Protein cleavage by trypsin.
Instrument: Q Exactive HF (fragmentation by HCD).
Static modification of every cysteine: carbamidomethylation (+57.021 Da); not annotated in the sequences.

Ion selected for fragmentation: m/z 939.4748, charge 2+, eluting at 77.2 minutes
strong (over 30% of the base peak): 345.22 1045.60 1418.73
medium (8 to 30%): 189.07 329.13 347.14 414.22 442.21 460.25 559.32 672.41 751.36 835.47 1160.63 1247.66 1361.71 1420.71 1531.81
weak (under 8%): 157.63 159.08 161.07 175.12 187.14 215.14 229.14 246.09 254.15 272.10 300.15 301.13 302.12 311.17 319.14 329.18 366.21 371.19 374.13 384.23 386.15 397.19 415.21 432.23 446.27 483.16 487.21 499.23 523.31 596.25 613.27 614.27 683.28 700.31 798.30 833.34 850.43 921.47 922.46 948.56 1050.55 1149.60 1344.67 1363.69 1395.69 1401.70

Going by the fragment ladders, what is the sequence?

From precursor m/z 939.4748 and charge 2+, the neutral mass comes to 1876.935 Da.

The y ladder begins at 19.018 (water plus a proton) and is read from the C-terminus:
y1 175.12: +156.10 = R
y3 345.22: +170.10 = a gap (could be A + V, or G + L/I, in either order)
y4 460.25: +115.03 = D
y5 559.32: +99.07 = V
y6 672.41: +113.09 = L/I
y7 835.47: +163.06 = Y
y8 948.56: +113.09 = L/I
y9 1045.60: +97.04 = P
y10 1160.63: +115.03 = D
y11 1247.66: +87.03 = S
y12 1361.71: +114.05 = N
y13 1418.73: +57.02 = G
y14 1531.81: +113.08 = L/I
Taking the last y ion from MH+ leaves 346.13 = a gap, left open

The b-ion series, read from the N-terminus, with a start of 1.007 (one proton):
b2 189.07: +188.06 = a gap (could be G + M, or S + T, in either order)
b3 246.09: +57.02 = G
b4 347.14: +101.05 = T

The steps fix (188.06 Da)GTLGNSDPLYLVD(170.10 Da)R, where a mass stands for residues that they leave open. I and L are not distinguished.

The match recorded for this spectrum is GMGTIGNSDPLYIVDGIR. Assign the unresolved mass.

- GM: calculated 188.062, observed 188.06
- GI: calculated 170.106, observed 170.10
The whole peptide comes to 1876.935 Da, against 1876.935 measured.

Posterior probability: 99%
Explained peaks: 159.08 internal GT, 161.07 a2+, 175.12 y1+, 187.14 internal TI-CO, 189.07 b2+, 215.14 internal TI, 246.09 b3+, 319.14 a4+, 329.13 b4-H2O+, 329.18 internal GTIG, 345.22 y3+, 347.14 b4+, 374.13 internal GNSD, 442.21 b5-H2O+, 460.25 y4+, 499.23 b6-H2O+, 523.31 y9++, 559.32 y5+, 613.27 b7-H2O+, 614.27 b7-NH3+, 672.41 y6+, 700.31 b8-H2O+, 835.47 y7+, 948.56 y8+, 1045.60 y9+, 1160.63 y10+, 1247.66 y11+, 1344.67 y12-NH3+, 1361.71 y12+, 1401.70 y13-NH3+, 1418.73 y13+, 1531.81 y14+